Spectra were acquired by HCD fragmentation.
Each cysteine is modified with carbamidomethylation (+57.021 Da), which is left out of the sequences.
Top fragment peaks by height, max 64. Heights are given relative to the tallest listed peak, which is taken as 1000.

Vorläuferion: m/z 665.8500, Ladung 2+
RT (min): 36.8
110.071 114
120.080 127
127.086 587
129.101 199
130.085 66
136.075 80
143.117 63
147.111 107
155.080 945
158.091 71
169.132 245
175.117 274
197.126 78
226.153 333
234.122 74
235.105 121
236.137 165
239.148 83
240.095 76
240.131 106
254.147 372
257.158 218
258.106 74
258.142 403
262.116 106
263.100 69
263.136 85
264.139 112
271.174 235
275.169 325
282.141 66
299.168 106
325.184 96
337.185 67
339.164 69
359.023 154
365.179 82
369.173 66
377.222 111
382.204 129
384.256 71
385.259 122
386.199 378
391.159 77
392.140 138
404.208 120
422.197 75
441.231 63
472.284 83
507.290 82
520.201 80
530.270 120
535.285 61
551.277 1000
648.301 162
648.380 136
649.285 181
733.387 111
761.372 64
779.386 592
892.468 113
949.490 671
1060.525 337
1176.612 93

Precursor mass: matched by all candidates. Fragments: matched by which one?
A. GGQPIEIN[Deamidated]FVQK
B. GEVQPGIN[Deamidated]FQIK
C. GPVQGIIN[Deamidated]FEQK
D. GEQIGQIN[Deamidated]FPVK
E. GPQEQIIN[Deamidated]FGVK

Best fit: C

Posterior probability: 0.99
Peak assignments: 147.111 y1, 275.169 y2, 404.208 y3, 551.277 y4, 779.386 y6, 892.468 y7, 949.490 y8, 1176.612 y10, 155.080 b2, 254.147 b3, 382.204 b4, 129.101 y1-H2O, 130.085 y1-NH3, 257.158 y2-H2O, 258.142 y2-NH3, 386.199 y3-H2O, 761.372 y6-H2O, 1060.525 y9-NH3, 530.270 y9-H2O++, 236.137 b3-H2O, 365.179 b4-NH3, 422.197 b5-NH3, 535.285 b6-NH3, 127.086 a2, 226.153 a3, 169.132 internal PV-CO, 197.126 internal PV, 235.105 internal N[Deamidated]F-CO, 240.095 internal EQ-H2O, 258.106 internal EQ, 263.100 internal N[Deamidated]F, 299.168 internal QGI, 325.184 internal PVQ, 392.140 internal N[Deamidated]FE, 520.201 internal N[Deamidated]FEQ, 120.080 Imm-F